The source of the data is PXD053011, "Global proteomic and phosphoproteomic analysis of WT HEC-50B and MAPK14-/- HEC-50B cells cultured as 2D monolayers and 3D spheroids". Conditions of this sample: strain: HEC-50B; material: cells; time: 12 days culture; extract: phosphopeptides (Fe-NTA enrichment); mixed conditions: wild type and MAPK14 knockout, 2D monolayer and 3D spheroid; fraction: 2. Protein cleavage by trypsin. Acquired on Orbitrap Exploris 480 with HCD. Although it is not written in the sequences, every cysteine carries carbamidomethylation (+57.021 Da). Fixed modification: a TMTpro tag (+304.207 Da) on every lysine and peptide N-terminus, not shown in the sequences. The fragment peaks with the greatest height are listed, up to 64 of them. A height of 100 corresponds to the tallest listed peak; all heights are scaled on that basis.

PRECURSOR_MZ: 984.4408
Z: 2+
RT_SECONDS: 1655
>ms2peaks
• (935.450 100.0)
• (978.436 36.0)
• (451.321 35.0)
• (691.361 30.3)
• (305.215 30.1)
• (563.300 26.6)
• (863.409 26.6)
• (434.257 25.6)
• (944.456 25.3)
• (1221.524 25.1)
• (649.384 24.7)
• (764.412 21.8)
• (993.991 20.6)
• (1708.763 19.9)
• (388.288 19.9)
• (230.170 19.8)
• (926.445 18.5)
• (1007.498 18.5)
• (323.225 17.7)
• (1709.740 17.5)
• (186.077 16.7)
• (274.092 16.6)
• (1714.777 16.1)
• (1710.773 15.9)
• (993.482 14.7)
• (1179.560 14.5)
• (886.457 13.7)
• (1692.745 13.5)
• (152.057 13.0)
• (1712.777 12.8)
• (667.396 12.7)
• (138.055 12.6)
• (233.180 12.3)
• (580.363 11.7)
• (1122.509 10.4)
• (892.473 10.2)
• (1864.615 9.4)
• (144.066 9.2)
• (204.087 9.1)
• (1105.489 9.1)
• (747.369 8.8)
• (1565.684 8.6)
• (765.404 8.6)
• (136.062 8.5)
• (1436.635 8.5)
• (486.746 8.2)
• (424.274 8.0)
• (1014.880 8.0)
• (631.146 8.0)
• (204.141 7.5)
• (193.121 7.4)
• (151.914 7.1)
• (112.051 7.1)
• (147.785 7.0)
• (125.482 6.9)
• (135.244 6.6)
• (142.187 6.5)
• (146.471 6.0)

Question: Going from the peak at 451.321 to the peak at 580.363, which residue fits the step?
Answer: The match is glutamate (E): gap 129.042, residue mass 129.043.

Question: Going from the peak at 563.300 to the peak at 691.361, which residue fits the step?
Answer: Spacing 128.061 -> glutamine (Q), residue mass 128.059.

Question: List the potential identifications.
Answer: EEQGDDQDS[+79.9663]EK, probability 0.99

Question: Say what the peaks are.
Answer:
451.321: y1 +K
580.363: y2 +E
747.369: y3 +S[+79.9663]
434.257: b1 +E
563.300: b2 +E
691.361: b3 +Q
863.409: b5 +GD
978.436: b6 +D
1221.524: b8 +QD
649.384: y3-H3PO4
764.412: y4-H3PO4
892.473: y5-H3PO4
1007.498: y6-H3PO4
1179.560: y8-H3PO4
935.450: precursor-H3PO4^2
305.215: tag ion

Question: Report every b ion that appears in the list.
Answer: b1, b2, b3, b5, b6 and b8.